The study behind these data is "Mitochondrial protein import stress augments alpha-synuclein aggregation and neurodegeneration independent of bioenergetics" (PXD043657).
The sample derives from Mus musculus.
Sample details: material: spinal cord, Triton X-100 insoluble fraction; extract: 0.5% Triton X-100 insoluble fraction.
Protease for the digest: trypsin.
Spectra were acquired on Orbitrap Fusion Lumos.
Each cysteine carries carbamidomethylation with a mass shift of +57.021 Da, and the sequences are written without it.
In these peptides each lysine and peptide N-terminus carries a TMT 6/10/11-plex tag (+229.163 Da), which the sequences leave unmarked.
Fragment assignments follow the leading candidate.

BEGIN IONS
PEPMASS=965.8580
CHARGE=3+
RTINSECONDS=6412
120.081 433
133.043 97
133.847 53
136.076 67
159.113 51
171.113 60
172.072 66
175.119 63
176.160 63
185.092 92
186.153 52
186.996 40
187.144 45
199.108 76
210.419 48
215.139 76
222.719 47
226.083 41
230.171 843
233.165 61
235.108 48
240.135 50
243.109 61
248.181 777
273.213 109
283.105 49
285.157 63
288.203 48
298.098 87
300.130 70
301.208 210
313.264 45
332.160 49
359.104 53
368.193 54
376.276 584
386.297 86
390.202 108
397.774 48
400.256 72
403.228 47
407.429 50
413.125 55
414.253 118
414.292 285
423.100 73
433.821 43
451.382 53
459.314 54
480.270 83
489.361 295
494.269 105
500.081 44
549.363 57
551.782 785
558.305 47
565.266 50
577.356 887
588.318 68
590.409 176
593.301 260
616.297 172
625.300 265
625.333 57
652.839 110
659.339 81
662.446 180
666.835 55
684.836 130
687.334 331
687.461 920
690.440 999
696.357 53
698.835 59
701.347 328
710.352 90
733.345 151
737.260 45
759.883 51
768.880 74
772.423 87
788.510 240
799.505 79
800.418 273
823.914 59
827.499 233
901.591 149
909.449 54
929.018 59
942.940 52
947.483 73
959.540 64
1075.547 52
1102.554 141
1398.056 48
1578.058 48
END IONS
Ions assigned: y1 +K = 376.276, y2 +L = 489.361, y3 +T = 590.409, y4 +P = 687.461, y5 +T = 788.510, y6 +L = 901.591, b1 +A = 301.208, b2 +I = 414.292, b3 +Y = 577.356, b4 +I = 690.440, b5 +H = 827.499, b5^2 = 414.253, b6^2 +C = 494.269, b7 +D = 1102.554, b7^2 = 551.782, b8^2 +M(+15.99) = 625.300, b9^2 +F = 698.835, b8-H2O^2 = 616.297, b10-H2O^2 = 733.345, a1 = 273.213, a2 = 386.297, a3 = 549.363, a4 = 662.446, a5 = 799.505, int. GL = 171.113, int. NG = 172.072, int. LT-CO = 187.144, int. TP = 199.108, int. LT = 215.139, int. FS = 235.108, int. QN = 243.109, int. NGL = 285.157, int. HC = 298.098, int. QNG = 300.130, int. HCD = 413.125, int. CDM(+15.99) = 423.100, F immonium = 120.081, C(cam) immonium = 133.043, Y immonium = 136.076, tag ion = 230.171
Rank 1: AIYIHCDM(+15.99)FSVQNGLLTPTLK
Match probability: 0.99
Competing matches: none
Calculated monoisotopic mass: 2894.5440 Da | Precursor mass error: +2.8 ppm | Cleavages seen: 15 of 20 | Protein match: Long-chain-fatty-acid--CoA ligase 6 (Acsl6, Q91WC3) | Residues: 655-675 | Order not fixed by the main ion series: S10-L15